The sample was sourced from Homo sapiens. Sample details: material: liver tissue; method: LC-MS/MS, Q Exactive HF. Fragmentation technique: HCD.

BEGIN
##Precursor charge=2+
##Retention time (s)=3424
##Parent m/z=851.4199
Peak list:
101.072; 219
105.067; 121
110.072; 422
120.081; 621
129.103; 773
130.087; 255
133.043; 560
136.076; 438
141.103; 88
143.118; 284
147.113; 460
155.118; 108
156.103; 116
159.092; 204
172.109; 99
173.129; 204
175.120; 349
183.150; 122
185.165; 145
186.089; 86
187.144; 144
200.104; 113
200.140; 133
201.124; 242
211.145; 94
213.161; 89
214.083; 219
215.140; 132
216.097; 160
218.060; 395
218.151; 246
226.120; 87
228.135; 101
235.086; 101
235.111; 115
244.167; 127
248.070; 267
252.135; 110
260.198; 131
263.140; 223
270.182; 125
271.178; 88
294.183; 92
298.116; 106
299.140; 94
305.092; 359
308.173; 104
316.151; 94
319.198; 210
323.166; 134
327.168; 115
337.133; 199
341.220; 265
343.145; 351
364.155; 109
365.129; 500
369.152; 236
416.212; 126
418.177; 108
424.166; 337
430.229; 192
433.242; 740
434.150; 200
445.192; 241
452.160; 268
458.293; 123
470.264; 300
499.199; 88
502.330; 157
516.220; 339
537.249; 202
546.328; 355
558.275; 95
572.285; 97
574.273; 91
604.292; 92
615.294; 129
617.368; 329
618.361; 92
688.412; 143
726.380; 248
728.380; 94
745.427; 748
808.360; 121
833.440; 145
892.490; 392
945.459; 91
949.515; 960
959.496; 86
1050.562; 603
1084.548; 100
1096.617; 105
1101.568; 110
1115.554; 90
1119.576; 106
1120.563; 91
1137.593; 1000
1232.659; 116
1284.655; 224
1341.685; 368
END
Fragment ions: 147.113 y1 +K | 218.151 y2 +A | 319.198 y3 +T | 433.242 y4 +N | 546.328 y5 +I | 617.368 y6 +A | 745.427 y8 +GA | 892.490 y9 +F | 949.515 y10 +G | 1050.562 y11 +T | 1137.593 y12 +S | 1284.655 y13 +F | 1341.685 y14 +G | 201.124 b2 +IS | 418.177 b4 +C[+57.0215]G | 129.103 y1-H2O | 130.087 y1-NH3 | 200.140 y2-H2O | 416.212 y4-NH3 | 1119.576 y12-H2O | 1120.563 y12-NH3 | 343.145 b3-H2O | 173.129 a2 | 200.104 internal GAA | 305.092 internal SC[+57.0215]G | 365.129 internal C[+57.0215]GF | 452.160 internal SC[+57.0215]GF | 120.081 imm(F) | 133.043 imm(C(cam))
Best hit: ISC[+57.0215]GFSTGFGAAINTAK
Estimated probability: 99%
Molecular formula: C74H116N20O24S
Theoretical neutral mass: 1700.8192 Da
Precursor error: +3.5 ppm
Explained intensity: 50%
Cleavages seen: 14 of 16
From protein: Alcohol dehydrogenase 6 (ADH6, P28332)
Position in protein: 173-189
Neutral mass: 1700.825 Da
Residues the ladder does not order: I1-S2, G10-A11